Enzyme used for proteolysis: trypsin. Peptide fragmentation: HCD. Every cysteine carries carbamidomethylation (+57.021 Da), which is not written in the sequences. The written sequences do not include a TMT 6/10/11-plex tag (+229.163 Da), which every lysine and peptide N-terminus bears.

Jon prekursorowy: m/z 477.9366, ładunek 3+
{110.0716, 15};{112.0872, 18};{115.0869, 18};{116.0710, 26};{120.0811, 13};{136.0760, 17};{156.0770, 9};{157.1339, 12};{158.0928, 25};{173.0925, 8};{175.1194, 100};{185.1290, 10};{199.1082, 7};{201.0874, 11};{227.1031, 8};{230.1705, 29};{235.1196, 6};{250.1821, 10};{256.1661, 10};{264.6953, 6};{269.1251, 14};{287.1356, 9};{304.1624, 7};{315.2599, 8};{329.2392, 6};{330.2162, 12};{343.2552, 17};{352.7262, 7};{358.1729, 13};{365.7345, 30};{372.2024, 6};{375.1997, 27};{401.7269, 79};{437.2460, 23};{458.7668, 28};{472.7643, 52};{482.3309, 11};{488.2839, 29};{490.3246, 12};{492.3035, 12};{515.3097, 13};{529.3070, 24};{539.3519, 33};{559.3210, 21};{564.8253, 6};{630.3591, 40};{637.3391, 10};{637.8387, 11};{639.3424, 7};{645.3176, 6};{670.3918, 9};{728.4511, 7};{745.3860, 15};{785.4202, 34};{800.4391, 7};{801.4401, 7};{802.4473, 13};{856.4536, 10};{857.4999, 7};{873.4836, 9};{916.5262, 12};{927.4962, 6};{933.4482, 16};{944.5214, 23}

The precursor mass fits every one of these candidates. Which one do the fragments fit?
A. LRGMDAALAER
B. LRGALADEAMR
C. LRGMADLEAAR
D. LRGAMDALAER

Option A. How many b and y ions match? 18 for A, 4 for B, 8 for C and 14 for D.

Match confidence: 99%
Fragment matches:
imm(R-NH3) 112.0872
int. AL-CO 157.1339
y1-NH3 158.0928
int. AE-CO 173.0925
y1 175.1194
int. AL 185.1290
int. AE 201.0874
cleaved tag 230.1705
b2++ 250.1821
int. AAL 256.1661
y2-NH3 287.1356
y2 304.1624
a1 315.2599
b1 343.2552
y3-NH3 358.1729
y3 375.1997
b5++ 401.7269
b6++ 437.2460
b7++ 472.7643
b2-NH3 482.3309
y4 488.2839
b8++ 529.3070
b3-NH3 539.3519
y5 559.3210
b9++ 564.8253
y6 630.3591
b4-NH3 670.3918
y7 745.3860
b5-NH3 785.4202
b5 802.4473
b6-NH3 856.4536
b6 873.4836
a7 916.5262
b7-NH3 927.4962
y9 933.4482
b7 944.5214